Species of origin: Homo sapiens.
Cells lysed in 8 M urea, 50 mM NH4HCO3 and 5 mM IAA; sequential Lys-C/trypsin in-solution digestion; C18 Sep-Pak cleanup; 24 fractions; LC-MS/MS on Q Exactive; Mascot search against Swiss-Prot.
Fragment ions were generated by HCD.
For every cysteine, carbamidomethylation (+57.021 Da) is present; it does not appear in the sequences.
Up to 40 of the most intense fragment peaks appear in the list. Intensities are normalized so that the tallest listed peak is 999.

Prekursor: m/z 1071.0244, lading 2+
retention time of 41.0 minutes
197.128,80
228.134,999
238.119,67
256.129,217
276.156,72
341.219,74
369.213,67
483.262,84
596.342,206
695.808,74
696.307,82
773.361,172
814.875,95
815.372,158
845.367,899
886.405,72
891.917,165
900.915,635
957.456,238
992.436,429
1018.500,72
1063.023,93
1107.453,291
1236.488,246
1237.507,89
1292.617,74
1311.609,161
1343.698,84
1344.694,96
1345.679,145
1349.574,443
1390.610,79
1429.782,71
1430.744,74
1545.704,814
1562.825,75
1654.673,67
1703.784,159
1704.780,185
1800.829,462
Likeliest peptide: LNIPGTPVLEDFPQNDDEK (0.99)
Modified residues: none
Chemical formula: C94H145N23O34
Cleavages seen: 10 of 18
From protein: Condensin complex subunit 2 (NCAPH, Q15003)
Taxon: Homo sapiens
Residues the ladder does not order: L1-N2, G5-T6, P7-V8, P13-D17, E18-K19
Peaks accounted for:
- 276.156: y2
- 845.367: y7
- 992.436: y8
- 1107.453: y9
- 1236.488: y10
- 1349.574: y11
- 1545.704: y13
- 773.361: y13(2+)
- 1703.784: y15
- 1800.829: y16
- 900.915: y16(2+)
- 957.456: y17(2+)
- 228.134: b2
- 341.219: b3
- 596.342: b6
- 814.875: y14-18(2+)
- 815.372: y14-17(2+)
- 891.917: y16-18(2+)
- 197.128: int. PV
- 238.119: int. PGT-18
- 256.129: int. PGT
- 369.213: int. IPGT
- 1704.780: y15+i